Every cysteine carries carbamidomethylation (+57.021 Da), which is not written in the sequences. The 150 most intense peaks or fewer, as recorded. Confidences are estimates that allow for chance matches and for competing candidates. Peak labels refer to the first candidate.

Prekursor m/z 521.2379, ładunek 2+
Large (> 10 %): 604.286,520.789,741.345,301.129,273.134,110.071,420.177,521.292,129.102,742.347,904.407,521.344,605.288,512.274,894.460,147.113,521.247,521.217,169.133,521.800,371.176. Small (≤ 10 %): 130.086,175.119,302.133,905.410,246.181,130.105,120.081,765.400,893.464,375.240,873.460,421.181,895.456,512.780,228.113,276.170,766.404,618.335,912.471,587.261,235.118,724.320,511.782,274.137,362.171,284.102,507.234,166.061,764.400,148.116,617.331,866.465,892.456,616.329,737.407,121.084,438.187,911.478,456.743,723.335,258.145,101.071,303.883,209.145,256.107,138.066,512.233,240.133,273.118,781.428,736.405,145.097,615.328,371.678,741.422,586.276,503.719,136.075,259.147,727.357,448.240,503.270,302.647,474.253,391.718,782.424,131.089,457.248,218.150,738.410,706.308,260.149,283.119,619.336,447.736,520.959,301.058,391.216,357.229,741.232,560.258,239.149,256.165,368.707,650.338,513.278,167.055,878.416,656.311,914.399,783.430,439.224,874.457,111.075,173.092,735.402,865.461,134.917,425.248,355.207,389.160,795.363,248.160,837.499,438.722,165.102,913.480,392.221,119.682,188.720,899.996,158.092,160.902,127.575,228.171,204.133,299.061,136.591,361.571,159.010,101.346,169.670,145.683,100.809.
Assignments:
y1	175.119
y4	507.234
y5	604.286
y5^2+	302.647
y6	741.345
y6^2+	371.176
y7	904.407
b2	301.129
b3	438.187
y1-NH3	158.092
y3-NH3	389.160
y5-H2O	586.276
y5-NH3	587.261
y6-H2O	723.335
y6-NH3	724.320
y6-H2O^2+	362.171
b2-H2O	283.119
b3-H2O	420.177
a2	273.134
precursor-H2O^2+	512.233
internal HP	235.118
immonium H	110.071
immonium Y	136.075
immonium H 13C	111.075
a2 13C	274.137
b2 13C	302.133
y6^2+ 13C	371.678
b3-H2O 13C	421.181
y5 13C	605.288
y6 13C	742.347
y7 13C	905.410
Candidate: HYHPTCAR [99%]
PTMs: only the fixed ones; Molecular formula: C44H64N16O12S; Monoisotopic mass: 1040.4610 Da; Mass error: +0.2 ppm; Intensity explained: 52%; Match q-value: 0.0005; From protein: Actin-binding LIM protein 3 (ABLIM3, O94929); Organism: Homo sapiens; Neutral mass: 1040.461 Da; Order taken from the database: T5-A7

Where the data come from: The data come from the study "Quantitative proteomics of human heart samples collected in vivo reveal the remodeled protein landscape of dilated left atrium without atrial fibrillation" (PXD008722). The material is from Homo sapiens. Tissue homogenized, TCA precipitated, reduced/alkylated, Lys-C/trypsin in-solution digest, C18 SepPak desalting, high-pH reversed-phase prefractionation into 12 fractions; nano-LC C18 1 h gradient, Q Exactive HF, positive ESI, data-dependent Top12 HCD. Sample details: material: right atrium biopsy; clinical group: mitral valve regurgitation; fraction: 6. Enzymatic digestion was performed using trypsin. Fragmentation used: HCD.